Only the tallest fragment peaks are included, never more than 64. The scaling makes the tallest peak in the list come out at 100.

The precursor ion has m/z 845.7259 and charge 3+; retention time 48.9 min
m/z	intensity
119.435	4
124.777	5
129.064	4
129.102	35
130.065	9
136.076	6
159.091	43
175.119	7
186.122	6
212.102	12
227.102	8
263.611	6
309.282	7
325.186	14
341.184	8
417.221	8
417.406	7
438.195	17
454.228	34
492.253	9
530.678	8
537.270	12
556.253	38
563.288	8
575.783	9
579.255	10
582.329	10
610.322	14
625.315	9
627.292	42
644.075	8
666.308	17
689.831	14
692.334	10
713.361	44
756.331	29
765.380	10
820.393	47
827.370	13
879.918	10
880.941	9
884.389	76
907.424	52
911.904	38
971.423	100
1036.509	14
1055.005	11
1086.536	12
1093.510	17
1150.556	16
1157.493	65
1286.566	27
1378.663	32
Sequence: MKPNIEPPENVEWSGAEASM(+15.99)FR
How sure: 0.99
Calculated monoisotopic mass: 2534.1570 Da
Mass error: -0.4 ppm
Intensity explained: 79%
Precursor neutral mass: 2534.156 Da
Order not fixed by the main ion series: M1-E6, P7-E9, S19-F21
Fragment ions: 129.064: internal GA, 159.091: immonium W, 175.119: y1, 212.102: internal PN, 227.102: internal EP, 325.186: internal PNI, 438.195: internal PPEN, 454.228: internal PNIE, 492.253: y4-CH4SO, 556.253: y4, 563.288: y5-CH4SO, 575.783: b10++, 579.255: y10++, 625.315: b11++, 627.292: y5, 666.308: internal PPENVE, 689.831: b12++, 692.334: y6-CH4SO, 713.361: b6, 756.331: y6, 820.393: y8-CH4SO, 827.370: y7, 884.389: y8, 907.424: y9-CH4SO, 911.904: y16++, 971.423: y9, 1036.509: b9, 1093.510: y10-CH4SO, 1150.556: b10, 1157.493: y10, 1378.663: b12

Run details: The analysed material came from Homo sapiens. Enzymatic digestion was performed using trypsin. Fragmentation = HCD.